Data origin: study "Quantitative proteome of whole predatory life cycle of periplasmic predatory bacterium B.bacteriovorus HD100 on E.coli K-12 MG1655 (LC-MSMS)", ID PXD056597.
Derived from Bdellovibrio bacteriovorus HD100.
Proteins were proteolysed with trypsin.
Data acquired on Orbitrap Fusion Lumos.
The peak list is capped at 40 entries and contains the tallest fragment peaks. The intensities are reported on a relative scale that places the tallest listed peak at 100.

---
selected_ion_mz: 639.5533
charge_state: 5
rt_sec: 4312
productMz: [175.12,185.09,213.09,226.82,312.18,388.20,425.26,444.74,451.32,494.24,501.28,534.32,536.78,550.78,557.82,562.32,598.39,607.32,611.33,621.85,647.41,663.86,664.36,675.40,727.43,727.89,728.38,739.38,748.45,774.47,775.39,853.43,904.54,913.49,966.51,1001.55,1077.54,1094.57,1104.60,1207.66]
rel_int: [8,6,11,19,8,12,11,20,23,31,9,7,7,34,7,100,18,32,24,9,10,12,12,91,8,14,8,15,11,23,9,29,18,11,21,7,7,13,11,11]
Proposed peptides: {"[+304.2071]-AGEIVPDPTRPGHEILLQLNQGEIHR": 0.99}
Theoretical neutral mass: 3192.7328 Da | Precursor error: -0.8 ppm | Explained intensity: 55% | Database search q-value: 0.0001 | From protein: Predicted permease YjgP/YjgQ family (Bd2471, Q6MKD0) | Residues: 197-222 | Taxon: Bdellovibrio bacteriovorus | Precursor neutral mass: 3192.730 Da | Residues whose order the peaks leave open: A1-E3, P6-D7, P8-L16, G22-E23
Peak identities: 175.12 = y_1 | 185.09 = int PD-CO | 213.09 = int PD | 312.18 = y_2 | 425.26 = y_3 | 534.32 = a_3 | 562.32 = b_3 | 611.33 = y_5 | 647.41 = a_4 | 675.40 = b_4 | 739.38 = y_6 | 774.47 = b_5 | 853.43 = y_7 | 966.51 = y_8 | 1077.54 = y_9-NH3 | 1094.57 = y_9 | 1104.60 = y_19^2 | 1207.66 = y_10
Another precursor seems to contribute: [+304.2071]-VISGSVGVGEEFK[+304.2071] [z=3] - 451.32 = y_1 | 598.39 = y_2 | 727.43 = y_3 | 748.45 = b_5 | 904.54 = b_7 | 913.49 = y_5